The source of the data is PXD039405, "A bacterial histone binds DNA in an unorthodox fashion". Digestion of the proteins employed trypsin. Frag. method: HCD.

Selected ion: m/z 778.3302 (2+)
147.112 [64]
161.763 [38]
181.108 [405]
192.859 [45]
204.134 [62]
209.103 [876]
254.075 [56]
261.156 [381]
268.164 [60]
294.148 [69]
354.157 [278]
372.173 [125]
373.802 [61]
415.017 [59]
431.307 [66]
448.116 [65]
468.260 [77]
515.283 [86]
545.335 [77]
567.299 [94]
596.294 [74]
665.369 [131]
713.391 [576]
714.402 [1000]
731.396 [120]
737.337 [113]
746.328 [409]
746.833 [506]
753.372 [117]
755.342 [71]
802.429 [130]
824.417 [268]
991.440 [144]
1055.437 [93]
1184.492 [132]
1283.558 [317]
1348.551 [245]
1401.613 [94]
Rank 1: HAYESC(+57.02)M(+15.99)ASLEGGK (fairly high, 90%)
Mods: carbamidomethylation on C6 and oxidation on M7
Theoretical neutral mass: 1554.6443 Da
Explained intensity: 45%
Backbone bonds with an ion: 5 of 13
Protein match: Cystathionine gamma-synthase (B9G79_00685, A0A1Z3ND33)
Protein positions: 57-70
Organism: Bdellovibrio bacteriovorus
Residues whose order the peaks leave open: H1-A2, E4-E11
Interpreted peaks:
147.112 [64] "y1"
161.763 [38] "n/a"
181.108 [405] "a2"
192.859 [45] "n/a"
204.134 [62] "y2"
209.103 [876] "b2"
254.075 [56] "n/a"
261.156 [381] "y3"
268.164 [60] "n/a"
294.148 [69] "n/a"
354.157 [278] "b3-18"
372.173 [125] "n/a"
373.802 [61] "n/a"
415.017 [59] "n/a"
431.307 [66] "n/a"
448.116 [65] "n/a"
468.260 [77] "n/a"
515.283 [86] "n/a"
545.335 [77] "n/a"
567.299 [94] "n/a"
596.294 [74] "n/a"
665.369 [131] "n/a"
713.391 [576] "n/a"
714.402 [1000] "n/a"
731.396 [120] "n/a"
737.337 [113] "n/a"
746.328 [409] "prec-64^2+"
746.833 [506] "prec-64^2+ isotope"
753.372 [117] "n/a"
755.342 [71] "n/a"
802.429 [130] "n/a"
824.417 [268] "n/a"
991.440 [144] "n/a"
1055.437 [93] "n/a"
1184.492 [132] "y11"
1283.558 [317] "y12-64"
1348.551 [245] "n/a"
1401.613 [94] "n/a"